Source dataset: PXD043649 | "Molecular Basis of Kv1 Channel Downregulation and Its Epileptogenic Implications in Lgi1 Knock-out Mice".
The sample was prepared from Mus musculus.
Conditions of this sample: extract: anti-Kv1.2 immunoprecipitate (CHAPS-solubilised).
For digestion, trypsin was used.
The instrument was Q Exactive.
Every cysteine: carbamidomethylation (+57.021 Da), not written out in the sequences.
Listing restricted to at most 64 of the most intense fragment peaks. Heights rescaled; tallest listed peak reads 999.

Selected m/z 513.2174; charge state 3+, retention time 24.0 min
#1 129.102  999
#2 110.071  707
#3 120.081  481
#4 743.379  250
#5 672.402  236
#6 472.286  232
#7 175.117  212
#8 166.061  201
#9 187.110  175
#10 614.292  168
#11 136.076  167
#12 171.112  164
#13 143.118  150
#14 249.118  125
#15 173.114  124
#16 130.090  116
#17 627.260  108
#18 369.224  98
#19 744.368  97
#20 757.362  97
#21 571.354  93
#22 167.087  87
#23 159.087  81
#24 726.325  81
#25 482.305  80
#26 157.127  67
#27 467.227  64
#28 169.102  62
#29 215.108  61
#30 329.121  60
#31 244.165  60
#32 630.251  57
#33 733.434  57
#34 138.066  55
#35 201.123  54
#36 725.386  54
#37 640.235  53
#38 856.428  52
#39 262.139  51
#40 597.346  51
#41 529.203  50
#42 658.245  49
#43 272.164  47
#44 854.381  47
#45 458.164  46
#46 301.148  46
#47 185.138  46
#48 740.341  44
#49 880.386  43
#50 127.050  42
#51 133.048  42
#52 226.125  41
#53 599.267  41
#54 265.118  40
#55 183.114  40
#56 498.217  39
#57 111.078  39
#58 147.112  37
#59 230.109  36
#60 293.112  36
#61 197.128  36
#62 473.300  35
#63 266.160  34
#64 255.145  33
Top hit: (+27.99)-HYEAEHEFYER 80% or another sequence or form 20%
Assigned peaks:
#1 129.102  999 <unassigned>
#2 110.071  707 <immonium H>
#3 120.081  481 <immonium F>
#4 743.379  250 <unassigned>
#5 672.402  236 <unassigned>
#6 472.286  232 <unassigned>
#7 175.117  212 <y1>
#8 166.061  201 <b1>
#9 187.110  175 <unassigned>
#10 614.292  168 <y4>
#11 136.076  167 <immonium Y>
#12 171.112  164 <unassigned>
#13 143.118  150 <unassigned>
#14 249.118  125 <unassigned>
#15 173.114  124 <unassigned>
#16 130.090  116 <unassigned>
#17 627.260  108 <unassigned>
#18 369.224  98 <unassigned>
#19 744.368  97 <unassigned>
#20 757.362  97 <unassigned>
#21 571.354  93 <unassigned>
#22 167.087  87 <unassigned>
#23 159.087  81 <unassigned>
#24 726.325  81 <unassigned>
#25 482.305  80 <unassigned>
#26 157.127  67 <unassigned>
#27 467.227  64 <y3>
#28 169.102  62 <unassigned>
#29 215.108  61 <unassigned>
#30 329.121  60 <b2>
#31 244.165  60 <unassigned>
#32 630.251  57 <a5>
#33 733.434  57 <unassigned>
#34 138.066  55 <a1>
#35 201.123  54 <unassigned>
#36 725.386  54 <unassigned>
#37 640.235  53 <b5-H2O>
#38 856.428  52 <unassigned>
#39 262.139  51 <unassigned>
#40 597.346  51 <unassigned>
#41 529.203  50 <b4>
#42 658.245  49 <b5>
#43 272.164  47 <unassigned>
#44 854.381  47 <unassigned>
#45 458.164  46 <b3>
#46 301.148  46 <unassigned>
#47 185.138  46 <unassigned>
#48 740.341  44 <unassigned>
#49 880.386  43 <y6>
#50 127.050  42 <unassigned>
#51 133.048  42 <unassigned>
#52 226.125  41 <unassigned>
#53 599.267  41 <unassigned>
#54 265.118  40 <unassigned>
#55 183.114  40 <unassigned>
#56 498.217  39 <unassigned>
#57 111.078  39 <unassigned>
#58 147.112  37 <unassigned>
#59 230.109  36 <unassigned>
#60 293.112  36 <unassigned>
#61 197.128  36 <unassigned>
#62 473.300  35 <unassigned>
#63 266.160  34 <unassigned>
#64 255.145  33 <unassigned>